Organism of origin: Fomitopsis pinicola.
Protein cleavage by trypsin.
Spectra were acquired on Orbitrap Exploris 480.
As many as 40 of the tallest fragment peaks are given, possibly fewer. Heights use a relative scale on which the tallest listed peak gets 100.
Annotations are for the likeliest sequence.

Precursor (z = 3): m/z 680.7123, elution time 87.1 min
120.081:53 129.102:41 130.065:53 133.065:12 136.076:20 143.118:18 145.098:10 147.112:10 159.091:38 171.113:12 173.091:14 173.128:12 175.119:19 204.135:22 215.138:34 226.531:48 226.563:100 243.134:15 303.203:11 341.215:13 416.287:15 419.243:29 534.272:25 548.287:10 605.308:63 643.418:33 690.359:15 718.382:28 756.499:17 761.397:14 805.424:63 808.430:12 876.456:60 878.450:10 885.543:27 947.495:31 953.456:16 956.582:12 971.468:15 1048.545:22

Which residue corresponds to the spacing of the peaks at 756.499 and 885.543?
Subtraction gives 129.044, which matches the residue mass of glutamate (E) (129.043).

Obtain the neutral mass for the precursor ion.
Evaluating 3 × (m/z − 1.00728) gives 2039.115 Da.

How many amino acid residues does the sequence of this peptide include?
18 amino acid residues.

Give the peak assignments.
y1-H2O: 129.102
y1: 147.112
y2: 204.135
a2: 215.138
b2: 243.134
y3: 303.203
y4: 416.287
b9-NH3^2: 534.272
y6: 643.418
b12-H2O^2: 690.359
y7: 756.499
y8: 885.543
b8-H2O: 953.456
y9: 956.582
b8: 971.468

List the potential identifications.
EILQKEDDLAEIVQLVGK [0.99]
Probably co-isolated: LKQQYFWTAASLADIMR (3+, m/z 681.36): y1 175.119, y3 419.243, y5 605.308, y7 805.424, y9 947.495, y10 1048.545